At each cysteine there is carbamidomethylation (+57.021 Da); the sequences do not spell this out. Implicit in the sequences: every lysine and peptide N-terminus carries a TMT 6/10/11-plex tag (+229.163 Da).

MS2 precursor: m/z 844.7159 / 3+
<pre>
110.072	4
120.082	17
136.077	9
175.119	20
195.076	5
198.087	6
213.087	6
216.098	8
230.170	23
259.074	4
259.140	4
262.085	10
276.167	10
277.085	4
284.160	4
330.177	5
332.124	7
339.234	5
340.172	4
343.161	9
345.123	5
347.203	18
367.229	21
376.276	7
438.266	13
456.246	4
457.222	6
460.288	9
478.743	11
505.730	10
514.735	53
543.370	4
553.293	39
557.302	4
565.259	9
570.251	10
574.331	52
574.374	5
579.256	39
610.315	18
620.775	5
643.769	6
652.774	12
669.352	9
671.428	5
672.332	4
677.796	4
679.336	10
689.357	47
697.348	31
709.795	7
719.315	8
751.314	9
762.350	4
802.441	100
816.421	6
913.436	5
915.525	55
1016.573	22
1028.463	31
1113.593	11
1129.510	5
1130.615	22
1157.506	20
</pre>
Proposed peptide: HADGSFS(ph)DEM(ox)NTILDNLATR (0.75); else HADGS(ph)FSDEM(ox)NTILDNLATR (0.20)
The fragments leave the site open.
Source protein: Pro-glucagon (Gcg, P06883)
Organism: Rattus norvegicus
Measured neutral mass: 2531.126 Da
Explained peaks for the leading candidate: [(802.441, "y7"), (915.525, "y8"), (514.735, "b8-98^2+"), (574.331, "y5"), (689.357, "y6"), (553.293, "b3"), (579.256, "b9-98^2+"), (697.348, "b5"), (1028.463, "b8-98"), (230.170, "intact tag"), (1130.615, "y10"), (1016.573, "y9"), (367.229, "b1"), (175.119, "y1"), (1157.506, "b9-98"), (347.203, "y3"), (610.315, "b4"), (120.082, "immonium F"), (438.266, "b2"), (652.774, "b10-98^2+"), (1113.593, "y10-17"), (276.167, "y2"), (262.085, "M(ox)N internal"), (679.336, "b5-18"), (669.352, "a5"), (343.161, "LDN internal"), (460.288, "y4"), (216.098, "NT internal"), (709.795, "b11-98^2+"), (198.087, "NT-18 internal"), (457.222, "b7-98^2+"), (913.436, "b7-98"), (339.234, "a1"), (330.177, "y3-17"), (340.172, "b5-18^2+"), (672.332, "y6-17"), (557.302, "y5-17"), (456.246, "ILDN internal"), (259.140, "y2-17"), (277.085, "EM(ox) internal"), (110.072, "immonium H"), (259.074, "EM(ox)-18 internal")]

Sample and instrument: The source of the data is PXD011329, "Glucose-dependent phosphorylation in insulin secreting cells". Sample organism: Rattus norvegicus. Digested with trypsin. The instrument in this experiment was LTQ Orbitrap Elite.